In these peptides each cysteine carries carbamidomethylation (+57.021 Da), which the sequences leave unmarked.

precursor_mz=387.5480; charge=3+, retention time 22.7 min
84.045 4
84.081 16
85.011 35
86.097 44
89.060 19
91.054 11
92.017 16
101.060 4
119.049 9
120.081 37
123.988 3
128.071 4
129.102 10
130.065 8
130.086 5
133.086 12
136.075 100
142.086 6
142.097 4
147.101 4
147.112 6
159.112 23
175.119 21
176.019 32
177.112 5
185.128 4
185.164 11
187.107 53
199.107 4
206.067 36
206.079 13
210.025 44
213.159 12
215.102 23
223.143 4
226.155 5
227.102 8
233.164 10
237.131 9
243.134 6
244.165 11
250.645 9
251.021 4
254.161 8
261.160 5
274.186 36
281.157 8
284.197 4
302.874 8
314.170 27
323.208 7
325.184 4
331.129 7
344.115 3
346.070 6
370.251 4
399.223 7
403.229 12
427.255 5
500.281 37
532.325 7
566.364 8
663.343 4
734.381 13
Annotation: 84.045 is imm(E-H2O), 86.097 is imm(L/I), 136.075 is imm(Y), 175.119 is y1, 185.128 is internal LA, 185.164 is internal VL-CO, 187.107 is a2, 199.107 is internal PE-CO, 213.159 is internal VL, 215.102 is b2, 227.102 is internal PE, 250.645 is y4²⁺, 274.186 is y2, 284.197 is internal VLA, 314.170 is b3, 403.229 is y3, 427.255 is b4, 500.281 is y4, 663.343 is y5, 734.381 is y6
Putative IDs:
1. DVVLAYPEVR (confidence 99%)
Elemental formula: C53H85N13O16; Calculated monoisotopic mass: 1159.6237 Da; Precursor mass error: -1.3 ppm; Bonds covered: 8 of 9; From protein: ATP-dependent RNA helicase A (Dhx9, O70133); Protein positions: 531-540

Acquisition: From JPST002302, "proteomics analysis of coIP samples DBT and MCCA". Source species: Mus musculus. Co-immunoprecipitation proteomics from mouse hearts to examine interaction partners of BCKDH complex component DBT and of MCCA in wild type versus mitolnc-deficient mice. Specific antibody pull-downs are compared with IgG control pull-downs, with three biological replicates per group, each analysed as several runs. Digested with trypsin. Fragmentation by HCD; spectra measured on Q Exactive.